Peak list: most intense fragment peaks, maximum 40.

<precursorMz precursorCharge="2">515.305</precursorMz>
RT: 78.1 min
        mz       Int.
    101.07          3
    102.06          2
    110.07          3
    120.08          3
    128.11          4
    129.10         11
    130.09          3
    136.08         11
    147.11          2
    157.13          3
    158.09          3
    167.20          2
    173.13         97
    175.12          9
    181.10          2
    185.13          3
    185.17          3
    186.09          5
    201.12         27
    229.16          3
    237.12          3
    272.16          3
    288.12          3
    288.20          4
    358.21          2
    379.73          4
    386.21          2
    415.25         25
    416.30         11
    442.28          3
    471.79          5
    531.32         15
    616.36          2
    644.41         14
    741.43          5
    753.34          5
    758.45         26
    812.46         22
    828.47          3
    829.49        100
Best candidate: SIANLDKLR
Posterior probability: 99%
Elemental formula: C44H80N14O14
Monoisotopic mass: 1028.5978 Da
Order not fixed by the main ion series: none
Fragment assignments: 157.13 (internal-IA-CO) | 158.09 (y1-NH3+) | 173.13 (a2+) | 175.12 (y1+) | 185.13 (internal-IA) | 186.09 (internal-AN) | 201.12 (b2+) | 272.16 (b3+) | 288.20 (y2+) | 379.73 (y6++) | 386.21 (b4+) | 415.25 (y7++) | 416.30 (y3+) | 471.79 (y8++) | 531.32 (y4+) | 644.41 (y5+) | 741.43 (y6-NH3+) | 758.45 (y6+) | 812.46 (y7-NH3+) | 829.49 (y7+)

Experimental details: Biological source: Saccharomyces cerevisiae. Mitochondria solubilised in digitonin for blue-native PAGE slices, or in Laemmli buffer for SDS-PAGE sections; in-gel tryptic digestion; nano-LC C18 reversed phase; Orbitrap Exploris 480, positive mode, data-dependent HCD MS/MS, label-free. Sample conditions: material: mitochondria. Enzyme used for proteolysis: trypsin. Data were collected on Orbitrap Exploris 480.